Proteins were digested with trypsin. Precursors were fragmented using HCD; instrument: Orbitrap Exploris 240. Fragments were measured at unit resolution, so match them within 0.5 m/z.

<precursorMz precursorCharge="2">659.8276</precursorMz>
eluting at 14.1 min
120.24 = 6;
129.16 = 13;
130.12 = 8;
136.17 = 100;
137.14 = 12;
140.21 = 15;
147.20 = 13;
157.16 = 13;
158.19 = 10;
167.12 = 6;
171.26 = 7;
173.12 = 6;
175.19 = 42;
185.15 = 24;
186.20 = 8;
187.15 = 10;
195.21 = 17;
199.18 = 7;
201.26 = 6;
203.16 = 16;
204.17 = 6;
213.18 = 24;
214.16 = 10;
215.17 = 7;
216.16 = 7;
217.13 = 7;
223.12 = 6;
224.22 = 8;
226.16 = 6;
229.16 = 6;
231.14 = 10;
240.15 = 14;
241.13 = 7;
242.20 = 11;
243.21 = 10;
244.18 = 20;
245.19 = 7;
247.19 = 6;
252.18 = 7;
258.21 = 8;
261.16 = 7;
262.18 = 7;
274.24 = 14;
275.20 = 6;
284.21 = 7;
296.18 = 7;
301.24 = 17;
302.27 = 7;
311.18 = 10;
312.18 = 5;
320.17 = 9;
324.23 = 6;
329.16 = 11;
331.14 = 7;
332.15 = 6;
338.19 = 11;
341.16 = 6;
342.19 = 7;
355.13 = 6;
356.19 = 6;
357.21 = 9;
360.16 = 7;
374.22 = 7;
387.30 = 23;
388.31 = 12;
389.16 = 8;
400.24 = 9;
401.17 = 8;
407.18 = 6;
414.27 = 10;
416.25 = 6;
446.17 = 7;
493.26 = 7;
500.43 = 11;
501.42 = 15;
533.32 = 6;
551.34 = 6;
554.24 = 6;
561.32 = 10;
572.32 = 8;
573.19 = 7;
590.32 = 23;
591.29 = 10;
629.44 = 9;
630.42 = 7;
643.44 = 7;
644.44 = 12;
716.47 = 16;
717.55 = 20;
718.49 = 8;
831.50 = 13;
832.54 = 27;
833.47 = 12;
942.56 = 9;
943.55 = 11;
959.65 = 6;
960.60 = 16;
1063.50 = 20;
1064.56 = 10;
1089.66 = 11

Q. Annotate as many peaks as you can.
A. 175.19: y1+; 213.18: b2-H2O+; 387.30: y3+; 716.47: y6+; 203.16: a2+; 274.24: y2+; 157.16: y1-H2O+; 831.50: y7+; 500.43: y4+; 231.14: b2+; 629.44: y5+; 942.56: y8-NH3+; 342.19: b3-H2O+; 360.16: b3+; 959.65: y8+; 416.25: y7++

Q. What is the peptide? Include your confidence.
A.
#1 ETEQDSEIIVR, almost certain, 99%